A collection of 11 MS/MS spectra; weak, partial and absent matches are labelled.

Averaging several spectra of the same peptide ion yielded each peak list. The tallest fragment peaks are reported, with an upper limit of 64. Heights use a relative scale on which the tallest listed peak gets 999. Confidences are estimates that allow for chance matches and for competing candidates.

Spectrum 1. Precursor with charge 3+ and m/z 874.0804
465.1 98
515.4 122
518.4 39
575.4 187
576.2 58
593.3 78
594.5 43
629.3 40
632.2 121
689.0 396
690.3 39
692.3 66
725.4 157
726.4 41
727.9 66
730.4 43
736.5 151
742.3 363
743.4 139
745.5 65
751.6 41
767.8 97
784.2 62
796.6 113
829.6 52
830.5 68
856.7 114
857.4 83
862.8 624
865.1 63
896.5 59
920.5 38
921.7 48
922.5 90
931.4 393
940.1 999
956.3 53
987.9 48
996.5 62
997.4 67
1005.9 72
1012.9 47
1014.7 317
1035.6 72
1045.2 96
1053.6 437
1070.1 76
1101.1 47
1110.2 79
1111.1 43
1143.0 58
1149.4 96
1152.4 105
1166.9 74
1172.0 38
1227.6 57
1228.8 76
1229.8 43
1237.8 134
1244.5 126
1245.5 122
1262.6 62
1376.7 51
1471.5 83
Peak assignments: 465.1 is y4, 593.3 is y5, 692.3 is y6, 920.5 is y8, 518.4 is y9++, 1149.4 is y10, 575.4 is y10++, 1262.6 is y11, 632.2 is y11++, 689.0 is y12++, 745.5 is y13++, 896.5 is y16++, 940.1 is y17++, 996.5 is y18++, 1053.6 is y19++, 1110.2 is y20++, 629.3 is b6, 742.3 is b7, 1244.5 is b12, 1014.7 is b19++, 1152.4 is b21++, 1237.8 is b23++, 725.4 is b7-NH3, 1143.0 is b21-H2O++, 736.5 is b14++ or y13-H2O++, 1471.5 is b14 or y13-H2O, 726.4 is b7-NH3 13C, 743.4 is b7 13C
Rank 1: SEANINISSNTLNINDNNVQM(+15.99)GNK - 99%
Intensity explained: 58% | Order not shown by the fragments: S1-N4, S9-T11, G22-N23

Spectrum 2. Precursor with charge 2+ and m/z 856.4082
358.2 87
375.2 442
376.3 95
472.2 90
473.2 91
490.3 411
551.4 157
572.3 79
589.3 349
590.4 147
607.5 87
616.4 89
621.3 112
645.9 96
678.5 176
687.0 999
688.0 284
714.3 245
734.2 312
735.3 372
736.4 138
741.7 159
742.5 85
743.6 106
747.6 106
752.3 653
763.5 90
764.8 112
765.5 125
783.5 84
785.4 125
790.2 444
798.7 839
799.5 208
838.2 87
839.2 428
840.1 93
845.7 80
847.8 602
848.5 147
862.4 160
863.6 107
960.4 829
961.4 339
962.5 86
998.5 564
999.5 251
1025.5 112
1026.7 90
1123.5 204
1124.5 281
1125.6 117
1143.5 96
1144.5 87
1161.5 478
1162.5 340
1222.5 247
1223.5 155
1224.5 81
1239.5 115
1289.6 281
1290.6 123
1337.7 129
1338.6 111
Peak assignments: 375.2 is y3, 490.3 is y4, 589.3 is y5, 752.3 is y6, 998.5 is y8, 1161.5 is y9, 1289.6 is y10, 714.3 is b5, 960.4 is b7, 1123.5 is b8, 1222.5 is b9, 1337.7 is b10, 783.5 is b12++, 472.2 is y4-H2O, 1143.5 is y9-H2O, 687.0 is y11-H3PO4++, 616.4 is b5-H3PO4, 862.4 is b7-H3PO4, 1025.5 is b8-H3PO4, 734.2 is b12-H3PO4++, 847.8 is precursor-H2O++, 376.3 is y3 13C, 590.4 is y5 13C, 863.6 is b7-H3PO4 13C, 961.4 is b7 13C, 999.5 is y8 13C, 1162.5 is y9 13C, 1223.5 is b9 13C, 1290.6 is y10 13C, 1338.6 is b10 13C
Rank 1: IQT(+79.97)KYFVYVDNNK - 99%
Intensity explained: 61% | Order not shown by the fragments: I1-T3, F6-V7

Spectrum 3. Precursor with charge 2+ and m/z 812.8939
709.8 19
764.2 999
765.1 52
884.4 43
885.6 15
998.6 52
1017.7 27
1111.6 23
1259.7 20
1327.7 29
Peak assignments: 884.4 is y7, 998.6 is y8, 1111.6 is y9, 1017.7 is b8, 1327.7 is y11-H3PO4, 764.2 is precursor-H3PO4++
Rank 1: KAS(+79.97)FINYIC(+57.02)TSLK - 90%
Intensity explained: 92% | Order not shown by the fragments: K1-F4, Y7-I8, C9-K13

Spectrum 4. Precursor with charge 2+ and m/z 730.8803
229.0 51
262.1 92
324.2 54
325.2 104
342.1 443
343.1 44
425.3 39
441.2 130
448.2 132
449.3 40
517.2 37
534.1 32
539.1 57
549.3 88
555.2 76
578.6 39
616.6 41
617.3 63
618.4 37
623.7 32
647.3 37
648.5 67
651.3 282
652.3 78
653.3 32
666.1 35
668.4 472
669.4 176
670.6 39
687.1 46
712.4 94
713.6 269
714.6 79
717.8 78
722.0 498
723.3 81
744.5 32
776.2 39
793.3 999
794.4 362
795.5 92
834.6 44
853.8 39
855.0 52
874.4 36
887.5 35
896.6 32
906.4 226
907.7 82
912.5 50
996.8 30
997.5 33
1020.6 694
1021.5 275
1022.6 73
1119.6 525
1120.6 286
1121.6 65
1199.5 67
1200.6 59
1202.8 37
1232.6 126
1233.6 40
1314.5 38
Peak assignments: 262.1 is y2, 448.2 is y3, 549.3 is y4, 793.3 is y6, 906.4 is y7, 1020.6 is y8, 1119.6 is y9, 1232.6 is y10, 229.0 is b2, 342.1 is b3, 441.2 is b4, 555.2 is b5, 668.4 is b6, 912.5 is b8, 1199.5 is b10, 324.2 is b3-H2O, 325.2 is b3-NH3, 651.3 is b6-NH3, 722.0 is precursor-H2O++, 449.3 is y3 13C, 652.3 is b6-NH3 13C, 669.4 is b6 13C, 794.4 is y6 13C, 1021.5 is y8 13C, 1120.6 is y9 13C, 1200.6 is b10 13C, 1233.6 is y10 13C
Rank 1: NNLVNIPFTWDK - 99%
Intensity explained: 76% | Order not shown by the fragments: P7-F8, D11-K12

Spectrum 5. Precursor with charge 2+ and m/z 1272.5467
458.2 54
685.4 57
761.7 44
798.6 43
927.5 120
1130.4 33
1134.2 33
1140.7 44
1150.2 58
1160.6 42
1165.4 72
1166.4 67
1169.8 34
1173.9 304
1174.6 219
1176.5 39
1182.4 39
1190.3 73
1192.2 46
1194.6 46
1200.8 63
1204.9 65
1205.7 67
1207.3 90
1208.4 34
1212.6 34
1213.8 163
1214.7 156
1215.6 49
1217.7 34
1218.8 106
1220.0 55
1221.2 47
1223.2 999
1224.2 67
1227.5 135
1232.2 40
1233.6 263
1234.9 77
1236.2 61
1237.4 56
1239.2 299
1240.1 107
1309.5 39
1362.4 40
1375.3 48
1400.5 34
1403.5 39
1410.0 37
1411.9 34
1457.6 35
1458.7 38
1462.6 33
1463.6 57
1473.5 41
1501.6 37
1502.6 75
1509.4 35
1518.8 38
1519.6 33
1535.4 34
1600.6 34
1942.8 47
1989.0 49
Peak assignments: 458.2 is y3, 685.4 is y5, 798.6 is y6, 927.5 is y7, 1140.7 is y9, 1942.8 is y15, 1501.6 is b12-NH3, 1600.6 is b13-NH3, 1989.0 is b17-H3PO4, 1223.2 is precursor-H3PO4++
Rank 1: C(+57.02)LNDVNDS(+79.97)EYNNVEINIPWR - 90%
Intensity explained: 28% | Order not shown by the fragments: C1-V5, N6-N11, N12-V13, N16-I17, P18-R20

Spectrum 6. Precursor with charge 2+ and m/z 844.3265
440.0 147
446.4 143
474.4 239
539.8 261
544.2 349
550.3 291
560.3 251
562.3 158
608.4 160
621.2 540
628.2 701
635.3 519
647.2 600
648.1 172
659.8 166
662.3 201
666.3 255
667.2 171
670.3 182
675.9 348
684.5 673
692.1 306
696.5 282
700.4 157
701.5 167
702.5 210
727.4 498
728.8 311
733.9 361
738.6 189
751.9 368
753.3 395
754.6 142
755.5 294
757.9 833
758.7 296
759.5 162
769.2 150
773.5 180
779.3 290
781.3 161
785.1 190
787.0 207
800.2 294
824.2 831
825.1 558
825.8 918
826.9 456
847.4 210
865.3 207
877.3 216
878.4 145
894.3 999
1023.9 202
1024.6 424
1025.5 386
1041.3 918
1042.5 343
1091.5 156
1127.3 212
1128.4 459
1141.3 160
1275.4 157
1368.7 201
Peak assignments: 560.3 is y5, 647.2 is y6, 865.3 is y8, 894.3 is b8, 1041.3 is b9, 1128.4 is b10, 544.2 is b5-H2O, 877.3 is b8-NH3, 648.1 is y6 13C, 878.4 is b8-NH3 13C
Rank 1: DC(+57.02)SAQNFAFSGS(+79.97)LFG - 85%
Intensity explained: 20% | Order not shown by the fragments: D1-F7, G11-G15

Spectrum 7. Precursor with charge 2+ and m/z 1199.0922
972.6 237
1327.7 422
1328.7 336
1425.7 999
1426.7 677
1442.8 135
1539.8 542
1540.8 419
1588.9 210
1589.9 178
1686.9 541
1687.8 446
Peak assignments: 1328.7 is y11, 1425.7 is y12, 1539.8 is y13, 1686.9 is y14, 972.6 is b9, 1327.7 is y12-H3PO4, 1588.9 is y14-H3PO4, 1426.7 is y12 13C, 1540.8 is y13 13C, 1589.9 is y14-H3PO4 13C, 1687.8 is y14 13C
Rank 1: NLPVSTVFNPNEMIDVIS(+79.97)VTK - 55%; alternatively NLPVSTVFNPNEMIDVISVT(+79.97)K - 30%
Same sequence; the site is what is uncertain.

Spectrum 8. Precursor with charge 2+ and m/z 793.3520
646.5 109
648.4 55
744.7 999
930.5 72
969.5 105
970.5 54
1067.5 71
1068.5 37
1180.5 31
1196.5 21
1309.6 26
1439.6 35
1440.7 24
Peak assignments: 648.4 is y5, 930.5 is y7, 1180.5 is y9, 1309.6 is y10, 1439.6 is b11, 646.5 is y10-H2O++ or b10-NH3++, 969.5 is y8-H3PO4 or b8-H3PO4, 744.7 is precursor-H3PO4++, 1440.7 is b11 13C
Rank 1: IYELHS(+79.97)DEQLMK - 99%
Intensity explained: 89% | Order not shown by the fragments: I1-Y2, L4-H5, S6-D7, E8-M11

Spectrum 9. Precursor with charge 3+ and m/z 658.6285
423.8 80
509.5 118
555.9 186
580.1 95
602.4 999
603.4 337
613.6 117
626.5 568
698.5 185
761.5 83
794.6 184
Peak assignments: 602.4 is y5, 423.8 is y7++, 698.5 is y6-NH3, 555.9 is b9-H2O++, 603.4 is y5 13C
Rank 1: MS(+79.97)TKEVDEQMLNVQNK - 40%; alternatively MST(+79.97)KEVDEQMLNVQNK - 20%
Same sequence; the site is what is uncertain.

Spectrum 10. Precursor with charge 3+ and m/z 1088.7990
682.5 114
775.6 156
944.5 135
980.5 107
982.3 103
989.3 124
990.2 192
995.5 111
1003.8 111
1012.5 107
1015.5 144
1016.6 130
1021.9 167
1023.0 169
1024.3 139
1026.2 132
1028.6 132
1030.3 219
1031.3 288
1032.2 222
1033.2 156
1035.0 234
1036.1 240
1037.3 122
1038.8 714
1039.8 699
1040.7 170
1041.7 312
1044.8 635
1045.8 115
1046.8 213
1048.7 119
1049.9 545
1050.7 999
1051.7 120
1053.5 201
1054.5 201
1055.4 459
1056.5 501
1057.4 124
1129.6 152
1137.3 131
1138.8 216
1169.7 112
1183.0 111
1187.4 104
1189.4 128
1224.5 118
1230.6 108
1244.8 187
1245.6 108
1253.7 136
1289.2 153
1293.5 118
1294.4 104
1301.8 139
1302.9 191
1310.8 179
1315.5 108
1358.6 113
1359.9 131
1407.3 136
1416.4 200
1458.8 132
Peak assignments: 775.6 is y15++, 1137.3 is y21++, 1302.9 is y24++, 1359.9 is y25++, 1416.4 is y26++, 1030.3 is b19++, 1253.7 is y24-H3PO4++, 1189.4 is b11-H2O, 1049.9 is b20-H3PO4++, 1056.5 is precursor-H3PO4+++
Rank 1: NGFDLNDDTTNS(+79.97)NNLGEGTHSAVHNLDGQK - 50%; alternatively NGFDLNDDTTNSNNLGEGTHS(+79.97)AVHNLDGQK - 10%; alternatively NGFDLNDDT(+79.97)TNSNNLGEGTHSAVHNLDGQK - 10%; alternatively NGFDLNDDTT(+79.97)NSNNLGEGTHSAVHNLDGQK - 10%
Same sequence; the site is what is uncertain.

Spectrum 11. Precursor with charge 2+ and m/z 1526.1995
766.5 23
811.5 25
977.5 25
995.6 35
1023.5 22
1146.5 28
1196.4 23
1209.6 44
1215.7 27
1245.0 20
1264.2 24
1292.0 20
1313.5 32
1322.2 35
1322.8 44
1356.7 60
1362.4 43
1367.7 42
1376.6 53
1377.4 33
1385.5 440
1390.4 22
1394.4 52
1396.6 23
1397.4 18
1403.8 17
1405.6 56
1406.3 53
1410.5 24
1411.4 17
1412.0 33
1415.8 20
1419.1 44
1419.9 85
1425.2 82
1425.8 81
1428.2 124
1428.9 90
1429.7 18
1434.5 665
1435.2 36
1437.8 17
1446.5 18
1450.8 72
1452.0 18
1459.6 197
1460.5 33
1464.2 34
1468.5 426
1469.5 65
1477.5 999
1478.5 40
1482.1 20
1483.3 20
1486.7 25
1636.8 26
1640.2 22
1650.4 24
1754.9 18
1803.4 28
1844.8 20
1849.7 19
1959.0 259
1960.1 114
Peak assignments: 766.5 is y6, 1023.5 is y8, 1209.6 is y10, 1322.8 is y11, 1450.8 is y12, 1636.8 is y13, 1959.0 is y16, 1264.2 is y22++, 1362.4 is y24++, 1434.5 is y26++, 1415.8 is b15, 1356.7 is y25-H3PO4++, 1385.5 is y26-H3PO4++, 1425.2 is y26-H2O++, 995.6 is b12-H3PO4, 1390.4 is b27-H3PO4++, 1477.5 is precursor-H3PO4++, 1452.0 is y12 13C, 1960.1 is y16 13C
Rank 1: SPGSPVGEGTGS(+79.97)PPKWQIGEQEFEALMR - 70%; alternatively SPGSPVGEGT(+79.97)GSPPKWQIGEQEFEALMR - 5%; alternatively SPGS(+79.97)PVGEGTGSPPKWQIGEQEFEALMR - 5%
Same sequence; the site is what is uncertain.

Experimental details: Species: Plasmodium falciparum. Dissociation method: CID. Fragment m/z values are accurate only to about 0.5.